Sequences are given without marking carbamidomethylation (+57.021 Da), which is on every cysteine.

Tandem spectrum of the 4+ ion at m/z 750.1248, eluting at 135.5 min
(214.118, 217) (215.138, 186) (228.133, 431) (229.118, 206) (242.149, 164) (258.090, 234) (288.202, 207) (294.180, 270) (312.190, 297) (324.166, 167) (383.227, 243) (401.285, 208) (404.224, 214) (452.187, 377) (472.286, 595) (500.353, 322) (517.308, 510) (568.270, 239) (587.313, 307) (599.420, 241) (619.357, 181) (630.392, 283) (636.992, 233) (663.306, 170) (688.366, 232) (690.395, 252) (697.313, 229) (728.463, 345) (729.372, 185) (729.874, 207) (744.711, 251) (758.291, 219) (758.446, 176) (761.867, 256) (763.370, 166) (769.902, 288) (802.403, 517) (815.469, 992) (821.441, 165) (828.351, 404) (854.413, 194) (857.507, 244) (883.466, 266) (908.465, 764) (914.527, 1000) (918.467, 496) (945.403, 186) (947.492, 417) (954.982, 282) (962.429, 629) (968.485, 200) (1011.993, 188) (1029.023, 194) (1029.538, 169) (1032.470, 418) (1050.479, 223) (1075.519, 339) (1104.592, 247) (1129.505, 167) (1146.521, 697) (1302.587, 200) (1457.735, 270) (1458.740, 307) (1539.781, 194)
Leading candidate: DIQTNVYIRHPVSLEQYLMEGSYNK
How sure: 90%
PTMs: none | Elemental formula: C133H205N35O42S | Bond coverage: 6 of 24 | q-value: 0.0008 | Protein match: 26S proteasome non-ATPase regulatory subunit 8 (PSMD8, A0A671XM59) | Species: Sparus aurata | Order taken from the database: D1-I2, Q3-E15, Q16-Y17, G21-K25
Ions assigned: 229.118 b2, 568.270 y5, 697.313 y6, 828.351 y7, 883.466 b15^2, 1029.023 b17^2
Probable second peptide in the scan: ADHQPLTEASYVNIPTIALCNTDSPLR [z=4] - 288.202 y2, 452.187 b4, 472.286 y4, 587.313 y5, 763.370 b7, 802.403 y7, 962.429 y8, 1050.479 b10, 1075.519 y9, 1457.735 y13

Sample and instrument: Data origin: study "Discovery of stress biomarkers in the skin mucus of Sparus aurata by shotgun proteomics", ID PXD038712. organism=Sparus aurata. Conditions of this sample: material: skin mucus; treatment: hypoxia. Digestion was done with trypsin. Measured on Q Exactive.